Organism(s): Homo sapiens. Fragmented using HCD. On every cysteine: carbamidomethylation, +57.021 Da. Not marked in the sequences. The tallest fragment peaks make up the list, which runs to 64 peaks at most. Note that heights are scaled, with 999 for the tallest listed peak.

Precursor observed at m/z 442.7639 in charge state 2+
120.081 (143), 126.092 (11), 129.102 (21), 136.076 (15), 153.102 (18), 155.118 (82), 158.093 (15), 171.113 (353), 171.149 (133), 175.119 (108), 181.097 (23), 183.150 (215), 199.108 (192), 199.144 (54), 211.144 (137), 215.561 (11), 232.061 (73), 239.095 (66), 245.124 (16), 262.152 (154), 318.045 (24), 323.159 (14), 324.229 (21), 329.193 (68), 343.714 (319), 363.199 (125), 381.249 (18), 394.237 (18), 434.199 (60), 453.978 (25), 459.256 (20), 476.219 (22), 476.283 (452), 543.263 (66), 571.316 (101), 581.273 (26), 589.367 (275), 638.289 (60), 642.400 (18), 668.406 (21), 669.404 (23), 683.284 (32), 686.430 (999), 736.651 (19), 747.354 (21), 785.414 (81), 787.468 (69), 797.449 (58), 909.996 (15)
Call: PTPLLTSR
Reliability: high
Formula: C39H69N11O12
Monoisotopic mass: 883.5127 Da
Mass error: +0.6 ppm
Order taken from the database: none
Peak assignments:
158.093 → y1-NH3
171.113 → a2
175.119 → y1
181.097 → b2-H2O
183.150 → int(PL-CO)
199.108 → b2
211.144 → int(PL)
245.124 → y2-NH3
262.152 → y2
324.229 → int(PLL)
343.714 → y6 2+
363.199 → y3
394.237 → y7 2+
459.256 → y4-NH3
476.283 → y4
589.367 → y5
668.406 → y6-H2O
787.468 → y7